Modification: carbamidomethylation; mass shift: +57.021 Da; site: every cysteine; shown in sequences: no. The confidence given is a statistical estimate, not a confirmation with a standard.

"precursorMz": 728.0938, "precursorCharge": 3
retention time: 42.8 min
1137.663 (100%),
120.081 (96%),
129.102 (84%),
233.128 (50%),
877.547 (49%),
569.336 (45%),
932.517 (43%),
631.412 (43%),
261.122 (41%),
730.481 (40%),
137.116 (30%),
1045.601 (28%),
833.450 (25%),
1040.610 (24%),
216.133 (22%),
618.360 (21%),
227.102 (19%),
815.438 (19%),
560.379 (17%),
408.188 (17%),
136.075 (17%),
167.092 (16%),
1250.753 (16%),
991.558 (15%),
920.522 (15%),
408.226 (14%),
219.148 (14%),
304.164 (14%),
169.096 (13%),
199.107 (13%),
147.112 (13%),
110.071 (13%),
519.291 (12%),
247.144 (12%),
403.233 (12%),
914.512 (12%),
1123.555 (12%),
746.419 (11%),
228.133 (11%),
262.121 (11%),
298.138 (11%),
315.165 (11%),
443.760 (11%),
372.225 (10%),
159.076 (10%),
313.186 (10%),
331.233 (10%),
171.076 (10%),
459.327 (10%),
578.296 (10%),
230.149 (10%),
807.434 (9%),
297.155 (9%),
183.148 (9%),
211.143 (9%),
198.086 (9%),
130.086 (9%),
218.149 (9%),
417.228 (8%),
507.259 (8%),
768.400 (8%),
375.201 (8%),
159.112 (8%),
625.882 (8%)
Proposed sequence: SKGVFVQSVLPYFVATKLAK
Estimated probability: 0.99
Modified residues: none; Backbone bonds with an ion: 17 of 19; Source protein: Very-long-chain 3-oxoacyl-CoA reductase (HSD17B12, Q53GQ0); Taxon: Homo sapiens
Fragment matches: 120.081 is imm F | 129.102 is y(1)-H2O | 130.086 is y(1)-NH3 | 136.075 is imm Y | 147.112 is y(1) | 183.148 is internal LP-CO | 199.107 is b(2)-NH3 | 211.143 is internal LP | 216.133 is b(2) | 218.149 is y(2) | 219.148 is internal VF-CO | 228.133 is internal VQ | 230.149 is internal TK | 233.128 is internal PY-CO | 247.144 is internal VF | 261.122 is internal PY | 297.155 is internal VQS-H2O | 304.164 is internal GVF | 315.165 is internal VQS | 331.233 is y(3) | 372.225 is b(4) | 375.201 is internal FVQ | 403.233 is internal GVFV | 408.188 is internal PYF | 408.226 is b(8)-H2O++ | 417.228 is b(8)++ | 459.327 is y(4) | 507.259 is internal PYFV | 519.291 is b(5) | 560.379 is y(5) | 569.336 is y(10)++ | 578.296 is internal PYFVA | 618.360 is b(6) | 625.882 is y(11)++ | 631.412 is y(6) | 730.481 is y(7) | 746.419 is b(7) | 815.438 is b(8)-H2O | 833.450 is b(8) | 877.547 is y(8) | 914.512 is b(9)-H2O | 932.517 is b(9) | 1040.610 is y(9) | 1045.601 is b(10) | 1137.663 is y(10) | 1250.753 is y(11)

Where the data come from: Organism(s): Homo sapiens. Recorded for this sample: material: primary proximal tubular epithelial cells; method: SILAC spike-in (heavy reference), Q Exactive. How were the ions fragmented? By HCD.